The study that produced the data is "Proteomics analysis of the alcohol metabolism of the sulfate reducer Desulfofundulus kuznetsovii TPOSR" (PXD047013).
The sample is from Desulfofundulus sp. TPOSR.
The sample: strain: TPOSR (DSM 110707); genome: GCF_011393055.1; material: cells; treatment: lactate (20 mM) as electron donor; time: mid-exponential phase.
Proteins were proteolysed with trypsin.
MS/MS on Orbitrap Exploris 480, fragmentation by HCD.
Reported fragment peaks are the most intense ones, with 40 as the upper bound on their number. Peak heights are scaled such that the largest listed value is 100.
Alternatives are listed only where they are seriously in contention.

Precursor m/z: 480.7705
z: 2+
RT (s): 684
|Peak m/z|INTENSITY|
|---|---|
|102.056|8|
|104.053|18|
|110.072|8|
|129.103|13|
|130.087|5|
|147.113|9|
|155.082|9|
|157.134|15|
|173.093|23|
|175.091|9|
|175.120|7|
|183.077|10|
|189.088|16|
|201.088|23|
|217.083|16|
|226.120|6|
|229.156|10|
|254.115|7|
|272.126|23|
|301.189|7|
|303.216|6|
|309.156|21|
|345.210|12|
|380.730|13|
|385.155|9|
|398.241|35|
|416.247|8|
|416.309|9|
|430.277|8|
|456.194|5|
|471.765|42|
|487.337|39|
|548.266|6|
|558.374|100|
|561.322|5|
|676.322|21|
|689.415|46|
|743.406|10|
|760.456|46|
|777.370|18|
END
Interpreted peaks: {"147.11": "y1 +K", "303.22": "y2 +R", "487.34": "y4 +AI", "558.37": "y5 +A", "689.42": "y6 +M", "345.21": "y6++", "760.46": "y7 +A", "380.73": "y7++", "416.25": "y8++ +A", "201.09": "b2 +EA", "272.13": "b3 +A", "129.10": "y1-H2O", "130.09": "y1-NH3", "183.08": "b2-H2O", "254.12": "b3-H2O", "385.16": "b4-H2O", "456.19": "b5-H2O", "102.06": "a1", "173.09": "a2", "471.77": "p-H2O++", "104.05": "imm. M"}
Putative peptide: EAAMAAIRK [confident, 99%]
PTMs: none | Monoisotopic mass: 959.5222 Da | Error: +4.4 ppm | Cleavages seen: 7 of 8 | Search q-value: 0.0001 | Protein: Aminotransferase (SAMN02745219_00479, A0A1M6BQT0) | Neutral mass: 959.526 Da | Residues whose order the peaks leave open: A6-I7